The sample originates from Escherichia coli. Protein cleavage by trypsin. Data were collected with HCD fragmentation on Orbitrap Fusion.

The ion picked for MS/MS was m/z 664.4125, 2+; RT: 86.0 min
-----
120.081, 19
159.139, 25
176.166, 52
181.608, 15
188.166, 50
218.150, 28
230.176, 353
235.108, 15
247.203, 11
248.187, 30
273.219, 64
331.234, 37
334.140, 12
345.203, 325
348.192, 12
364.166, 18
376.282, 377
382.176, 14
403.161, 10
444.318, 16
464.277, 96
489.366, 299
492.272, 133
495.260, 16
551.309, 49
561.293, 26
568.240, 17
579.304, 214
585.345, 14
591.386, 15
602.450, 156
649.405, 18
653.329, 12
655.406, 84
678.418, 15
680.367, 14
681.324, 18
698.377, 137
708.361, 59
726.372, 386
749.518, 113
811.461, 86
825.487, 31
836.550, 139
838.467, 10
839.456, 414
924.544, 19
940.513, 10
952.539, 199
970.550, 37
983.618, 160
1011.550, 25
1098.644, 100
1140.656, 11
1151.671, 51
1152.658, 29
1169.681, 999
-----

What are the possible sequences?
(+229.16)-DFSFIIK(+229.16)
Posterior probability: 99%

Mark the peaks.
imm(F) = 120.081 | internal FS = 235.108 | b1 = 345.203 | y1 = 376.282 | a2 = 464.277 | y2 = 489.366 | b2 = 492.272 | a3 = 551.309 | b3-H2O = 561.293 | b3 = 579.304 | y3 = 602.450 | prec-H2O^2 = 655.406 | a4 = 698.377 | b4-H2O = 708.361 | b4 = 726.372 | y4 = 749.518 | a5 = 811.461 | y5 = 836.550 | b5 = 839.456 | a6 = 924.544 | b6 = 952.539 | y6 = 983.618

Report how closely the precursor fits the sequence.
The deviation from the calculated m/z of 664.4049 is +11.4 ppm.

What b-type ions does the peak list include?
b1, b2, b3, b4, b5 and b6.